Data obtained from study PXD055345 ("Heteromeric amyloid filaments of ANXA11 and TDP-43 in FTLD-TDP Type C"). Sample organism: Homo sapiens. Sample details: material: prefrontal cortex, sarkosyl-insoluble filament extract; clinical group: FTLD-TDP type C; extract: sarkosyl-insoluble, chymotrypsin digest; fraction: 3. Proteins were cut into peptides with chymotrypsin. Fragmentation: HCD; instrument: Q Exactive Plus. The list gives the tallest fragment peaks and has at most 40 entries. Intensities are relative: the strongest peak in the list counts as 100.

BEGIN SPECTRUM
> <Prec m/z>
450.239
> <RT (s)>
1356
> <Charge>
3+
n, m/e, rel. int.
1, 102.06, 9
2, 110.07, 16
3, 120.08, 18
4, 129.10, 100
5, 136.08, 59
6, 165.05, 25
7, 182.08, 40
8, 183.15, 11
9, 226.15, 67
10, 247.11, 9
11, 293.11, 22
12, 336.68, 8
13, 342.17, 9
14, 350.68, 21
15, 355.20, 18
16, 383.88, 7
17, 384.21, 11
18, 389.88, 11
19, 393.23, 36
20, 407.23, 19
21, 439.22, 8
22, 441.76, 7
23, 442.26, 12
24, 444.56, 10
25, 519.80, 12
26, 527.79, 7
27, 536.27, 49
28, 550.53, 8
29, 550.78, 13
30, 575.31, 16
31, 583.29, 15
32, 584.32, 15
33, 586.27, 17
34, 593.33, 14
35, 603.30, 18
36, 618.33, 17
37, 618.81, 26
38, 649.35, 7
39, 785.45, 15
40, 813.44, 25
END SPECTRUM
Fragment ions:
- y1 +Y, 182.08
- y3 +KE, 439.22
- y4 +P, 536.27
- y5 +L, 649.35
- b5, 603.30
- b6++ +P, 350.68
- b7 +L, 813.44
- b7++, 407.23
- b9++ +PK, 519.80
- b10++ +E, 584.32
- y2-H2O, 293.11
- b5-NH3, 586.27
- b6-NH3++, 342.17
- b10-H2O++, 575.31
- a7, 785.45
- precursor-NH3+++, 444.56
- internal-PK, 226.15
- internal-PKE, 355.20
- Imm-E, 102.06
- Imm-Y, 136.08
Ranked matches:
- KRC(+57.02)TGPLPKEY - high
Formula: C59H97N17O17S; Cleavages seen: 6 of 10; From protein: Sorting nexin-9 (SNX9, Q9Y5X1); Protein positions: 425-435; Species: Homo sapiens; Measured neutral mass: 1347.695 Da; Order taken from the database: K1-G5